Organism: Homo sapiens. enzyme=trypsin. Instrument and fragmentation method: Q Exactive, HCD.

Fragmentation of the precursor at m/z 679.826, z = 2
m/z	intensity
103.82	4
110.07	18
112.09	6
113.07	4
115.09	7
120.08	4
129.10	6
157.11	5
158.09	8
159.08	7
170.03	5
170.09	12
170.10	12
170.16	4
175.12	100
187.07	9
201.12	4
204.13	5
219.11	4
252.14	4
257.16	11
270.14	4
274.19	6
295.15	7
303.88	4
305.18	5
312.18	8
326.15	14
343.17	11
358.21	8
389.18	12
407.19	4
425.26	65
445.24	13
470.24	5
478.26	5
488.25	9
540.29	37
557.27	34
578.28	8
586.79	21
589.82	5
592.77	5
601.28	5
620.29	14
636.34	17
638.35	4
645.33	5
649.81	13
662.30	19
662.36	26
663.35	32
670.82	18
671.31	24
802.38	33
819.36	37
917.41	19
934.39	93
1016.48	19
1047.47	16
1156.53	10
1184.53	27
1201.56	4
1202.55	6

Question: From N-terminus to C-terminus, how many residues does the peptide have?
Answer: The peptide is 11 residues long.

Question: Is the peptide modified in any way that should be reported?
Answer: No, none.

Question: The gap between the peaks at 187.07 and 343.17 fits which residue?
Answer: Gap of 156.10 observed, consistent with residue mass 156.10 for arginine (R).

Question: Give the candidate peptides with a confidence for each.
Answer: GERVDFDDIHR
P(correct): 0.99

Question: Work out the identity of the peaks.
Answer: y1 at 175.12 | b8 at 934.39 | y3 at 425.26 | b7 at 819.36 | y4 at 540.29 | b5 at 557.27 | y6 at 802.38 | b10 at 1184.53 | precursor-NH3++ at 671.31 | y9++ at 586.79 | y8 at 1016.48 | y7 at 917.41 | immonium H at 110.07 | precursor-H2O++ at 670.82 | b9 at 1047.47 | b3-NH3 at 326.15 | b3 at 343.17 | a10 at 1156.53 | b2 at 187.07 | y1-NH3 at 158.09 | y9-NH3++ at 578.28 | y2 at 312.18 | a2 at 159.08 | y2-NH3 at 295.15 | immonium R-NH3 at 112.09 | y1-H2O at 157.11 | b10++ at 592.77 | immonium F at 120.08

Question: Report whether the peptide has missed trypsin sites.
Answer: Yes, 1: after R3.

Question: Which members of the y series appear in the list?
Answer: y1, y2, y3, y4, y6, y7, y8 and y9.